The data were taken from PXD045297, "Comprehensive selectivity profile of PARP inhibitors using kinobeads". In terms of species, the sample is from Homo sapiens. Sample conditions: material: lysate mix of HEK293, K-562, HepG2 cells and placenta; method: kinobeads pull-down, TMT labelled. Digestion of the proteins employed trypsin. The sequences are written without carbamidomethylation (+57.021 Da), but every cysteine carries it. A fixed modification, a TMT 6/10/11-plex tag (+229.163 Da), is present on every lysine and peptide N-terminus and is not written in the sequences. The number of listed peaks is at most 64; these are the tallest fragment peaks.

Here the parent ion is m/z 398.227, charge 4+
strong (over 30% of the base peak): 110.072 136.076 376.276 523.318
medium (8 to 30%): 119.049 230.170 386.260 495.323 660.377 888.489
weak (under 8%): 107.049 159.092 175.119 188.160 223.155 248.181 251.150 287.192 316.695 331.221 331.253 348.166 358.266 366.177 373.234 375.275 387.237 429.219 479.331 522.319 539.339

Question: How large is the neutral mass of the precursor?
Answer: Neutral mass = 4 × (m/z − 1.00728) = 1588.879 Da.

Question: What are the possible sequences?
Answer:
  GVHHIDYYK - 99%

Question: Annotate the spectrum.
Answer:
  110.072 H immonium
  136.076 Y immonium
  223.155 internal HI-CO
  230.170 whole tag
  251.150 internal HI
  287.192 b1+
  358.266 a2+
  366.177 internal HID
  376.276 y1+
  386.260 b2+
  387.237 b5++
  495.323 a3+
  523.318 b3+
  539.339 y2+
  660.377 b4+
  888.489 b6+

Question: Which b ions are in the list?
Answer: b1, b2, b3, b4, b5 and b6.

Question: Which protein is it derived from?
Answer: Fibroblast growth factor receptor 4 (FGFR4, P22455), residues 636 to 644.